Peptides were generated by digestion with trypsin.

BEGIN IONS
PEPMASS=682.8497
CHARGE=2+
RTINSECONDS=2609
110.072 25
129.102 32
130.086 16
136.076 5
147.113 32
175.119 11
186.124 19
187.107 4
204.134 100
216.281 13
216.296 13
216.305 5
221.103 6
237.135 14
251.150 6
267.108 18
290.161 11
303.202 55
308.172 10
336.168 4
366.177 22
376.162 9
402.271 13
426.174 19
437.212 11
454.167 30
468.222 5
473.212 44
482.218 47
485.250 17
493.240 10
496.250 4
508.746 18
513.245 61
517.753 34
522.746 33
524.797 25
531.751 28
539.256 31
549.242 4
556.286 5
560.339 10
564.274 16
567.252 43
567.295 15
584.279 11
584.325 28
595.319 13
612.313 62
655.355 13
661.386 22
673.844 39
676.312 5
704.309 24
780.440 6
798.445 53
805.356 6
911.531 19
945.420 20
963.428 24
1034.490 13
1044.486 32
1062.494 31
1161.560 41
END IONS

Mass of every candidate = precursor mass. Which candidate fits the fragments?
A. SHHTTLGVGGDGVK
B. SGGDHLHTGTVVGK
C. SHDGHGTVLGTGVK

SGGDHLHTGTVVGK (B). For the b and y ions, the match counts are 4 for A, 18 for B and 4 for C.

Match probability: 0.99
Peaks accounted for:
110.07: imm(H)
129.10: y1-H2O
130.09: y1-NH3
147.11: y1
186.12: y2-H2O
187.11: y2-NH3
204.13: y2
251.15: HL internal
303.20: y3
366.18: DHL internal
402.27: y4
426.17: a5
454.17: b5
473.21: b10-H2O^2+
482.22: b10^2+
522.75: b11-H2O^2+
524.80: y10^2+
531.75: b11^2+
539.26: a6
549.24: b6-H2O
560.34: y6
567.25: b6
661.39: y7
673.84: precursor-H2O^2+
676.31: a7
704.31: b7
780.44: y8-H2O
798.45: y8
805.36: b8
911.53: y9
945.42: b10-H2O
963.43: b10
1044.49: b11-H2O
1062.49: b11
1161.56: b12